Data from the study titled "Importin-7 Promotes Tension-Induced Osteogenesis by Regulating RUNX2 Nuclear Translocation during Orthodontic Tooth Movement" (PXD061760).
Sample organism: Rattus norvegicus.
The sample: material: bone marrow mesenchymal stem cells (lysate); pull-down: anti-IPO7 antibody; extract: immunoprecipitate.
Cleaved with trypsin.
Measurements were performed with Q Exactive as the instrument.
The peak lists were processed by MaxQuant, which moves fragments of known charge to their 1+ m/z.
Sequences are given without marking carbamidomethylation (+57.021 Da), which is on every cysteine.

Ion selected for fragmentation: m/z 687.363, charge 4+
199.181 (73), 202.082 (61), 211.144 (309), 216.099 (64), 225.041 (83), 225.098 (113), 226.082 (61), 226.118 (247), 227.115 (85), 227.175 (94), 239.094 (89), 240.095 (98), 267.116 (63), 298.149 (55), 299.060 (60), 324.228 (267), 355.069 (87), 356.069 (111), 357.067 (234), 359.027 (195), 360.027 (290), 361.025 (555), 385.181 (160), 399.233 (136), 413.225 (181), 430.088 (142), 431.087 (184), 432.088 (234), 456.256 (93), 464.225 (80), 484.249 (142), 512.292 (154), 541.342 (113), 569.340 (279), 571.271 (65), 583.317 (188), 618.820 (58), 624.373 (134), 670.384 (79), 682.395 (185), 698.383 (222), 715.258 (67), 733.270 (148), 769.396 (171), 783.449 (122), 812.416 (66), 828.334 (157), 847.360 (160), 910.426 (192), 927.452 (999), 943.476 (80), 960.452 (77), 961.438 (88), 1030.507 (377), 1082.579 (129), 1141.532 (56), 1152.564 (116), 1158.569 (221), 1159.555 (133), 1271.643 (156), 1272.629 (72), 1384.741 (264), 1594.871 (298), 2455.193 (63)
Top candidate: RLEGIENDPQPILLQSCTGLVTHR
Confidence in the match: confident
Modified residues: only the fixed ones
Chemical formula: C117H196N36O38S
Monoisotopic mass: 2745.4232 Da
Bond coverage: 16 of 23
Protein: Supervillin (Svil, A0A8I6GFU3)
Location: 97-120
Species: Rattus norvegicus
Measured neutral mass: 2745.423 Da
Fragment ions:
199.181 73 internal-IL-28
202.082 61 n/a
211.144 309 internal-PI
216.099 64 internal-QS
225.041 83 n/a
225.098 113 n/a
226.082 61 n/a
226.118 247 internal-PQ
227.115 85 n/a
227.175 94 internal-IL
239.094 89 n/a
240.095 98 n/a
267.116 63 n/a
298.149 55 n/a
299.060 60 n/a
324.228 267 internal-PIL
355.069 87 n/a
356.069 111 n/a
357.067 234 n/a
359.027 195 n/a
360.027 290 n/a
361.025 555 n/a
385.181 160 n/a
399.233 136 b(3)
413.225 181 y(3)
430.088 142 n/a
431.087 184 n/a
432.088 234 n/a
456.256 93 b(4)
464.225 80 b(8)^2+
484.249 142 n/a
512.292 154 y(4)
541.342 113 a(5)
569.340 279 b(5)
571.271 65 y(10)-17^2+
583.317 188 n/a
618.820 58 n/a
624.373 134 n/a
670.384 79 a(6)
682.395 185 y(6)
698.383 222 b(6)
715.258 67 n/a
733.270 148 n/a
769.396 171 n/a
783.449 122 y(7)
812.416 66 b(7)
828.334 157 n/a
847.360 160 n/a
910.426 192 b(8)-17
927.452 999 b(8)
943.476 80 y(8)
960.452 77 n/a
961.438 88 n/a
1030.507 377 y(9)
1082.579 129 n/a
1141.532 56 y(10)-17
1152.564 116 b(10)
1158.569 221 y(10)
1159.555 133 n/a
1271.643 156 y(11)
1272.629 72 n/a
1384.741 264 y(12)
1594.871 298 y(14)
2455.193 63 n/a